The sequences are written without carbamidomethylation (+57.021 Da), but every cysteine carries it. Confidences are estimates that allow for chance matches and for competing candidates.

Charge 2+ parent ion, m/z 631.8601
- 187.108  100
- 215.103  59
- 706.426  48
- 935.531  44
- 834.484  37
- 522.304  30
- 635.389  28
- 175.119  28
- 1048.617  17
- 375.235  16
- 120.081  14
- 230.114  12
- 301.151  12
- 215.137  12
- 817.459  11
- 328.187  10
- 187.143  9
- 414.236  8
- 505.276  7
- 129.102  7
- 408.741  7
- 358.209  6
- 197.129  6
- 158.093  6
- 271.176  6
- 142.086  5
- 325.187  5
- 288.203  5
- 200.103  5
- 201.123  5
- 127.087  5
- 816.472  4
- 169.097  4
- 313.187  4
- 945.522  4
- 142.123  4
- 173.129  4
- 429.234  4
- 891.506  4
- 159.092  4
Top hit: DVLTQAIFSLR
Certainty: 99%
Modifications: none; Elemental formula: C57H95N15O17; Monoisotopic mass: 1261.7030 Da; Error: +2.1 ppm; Share of listed intensity explained: 89%; Cleavages seen: 9 of 10; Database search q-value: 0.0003; Source protein: DNA topoisomerase (ATP-hydrolyzing) (TDE_2245, Q73KH3); Precursor neutral mass: 1261.706 Da; Order not fixed by the main ion series: D1-V2
Marked peaks:
* 175.119 = y1+ +R
* 288.203 = y2+ +L
* 375.235 = y3+ +S
* 522.304 = y4+ +F
* 635.389 = y5+ +I
* 706.426 = y6+ +A
* 834.484 = y7+ +Q
* 935.531 = y8+ +T
* 1048.617 = y9+ +L
* 215.103 = b2+ +DV
* 328.187 = b3+ +L
* 429.234 = b4+ +T
* 158.093 = y1-NH3+
* 271.176 = y2-NH3+
* 358.209 = y3-NH3+
* 505.276 = y4-NH3+
* 816.472 = y7-H2O+
* 817.459 = y7-NH3+
* 408.741 = y7-H2O++
* 187.108 = a2+
* 173.129 = SL-CO internal
* 200.103 = QA internal
* 201.123 = SL internal
* 230.114 = TQ internal
* 301.151 = TQA internal
* 313.187 = QAI internal
* 414.236 = LTQA internal
* 120.081 = immonium F

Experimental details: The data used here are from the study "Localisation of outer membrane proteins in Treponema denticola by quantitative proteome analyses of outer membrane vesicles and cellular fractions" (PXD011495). The sample was prepared from Treponema denticola ATCC 35405. enzyme=trypsin. Tandem mass spectra were obtained on Q Exactive by means of HCD fragmentation.